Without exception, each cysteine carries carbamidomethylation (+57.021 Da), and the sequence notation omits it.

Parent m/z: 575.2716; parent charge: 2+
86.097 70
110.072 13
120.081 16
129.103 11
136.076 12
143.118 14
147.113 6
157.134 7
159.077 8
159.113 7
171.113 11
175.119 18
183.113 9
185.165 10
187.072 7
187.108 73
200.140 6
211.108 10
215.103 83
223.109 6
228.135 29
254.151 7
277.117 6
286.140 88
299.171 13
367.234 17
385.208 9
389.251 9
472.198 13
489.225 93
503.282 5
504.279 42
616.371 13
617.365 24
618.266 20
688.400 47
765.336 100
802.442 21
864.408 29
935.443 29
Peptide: DVAVFEPGCR
P(correct): 99%
Modified residues: only the fixed ones
Formula: C49H76N14O16S
Calculated monoisotopic mass: 1148.5284 Da
Explained intensity: 60%
Backbone bonds with an ion: 6 of 9
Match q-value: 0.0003
Protein match: Isocitrate dehydrogenase [NAD] subunit 1, mitochondrial (SMACR_01458, A0A8S8ZN47)
Peak annotations: immonium F = 120.08, int. VA-CO = 143.12, int. VA = 171.11, y1 = 175.12, a2 = 187.11, b2 = 215.10, int. FE = 277.12, b3 = 286.14, b4 = 385.21, y4-NH3 = 472.20, y4 = 489.23, y5 = 618.27, y6 = 765.34, y7 = 864.41, y8 = 935.44

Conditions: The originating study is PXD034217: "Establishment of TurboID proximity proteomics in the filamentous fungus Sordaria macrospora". The material is from Sordaria macrospora. Experimental condition: material: mycelium; medium: Sordaria Westergaard's medium with 50 nM biotin and 40 mg/L arginine; time: 4 days growth; treatment: biotin boost 10 µM, 30 min; extract: biotin affinity purification (Strep-Tactin). Proteolysis: trypsin. The mass spectrometer used for acquisition was Q Exactive HF. The software merged each recognised isotope cluster into one peak at charge 1.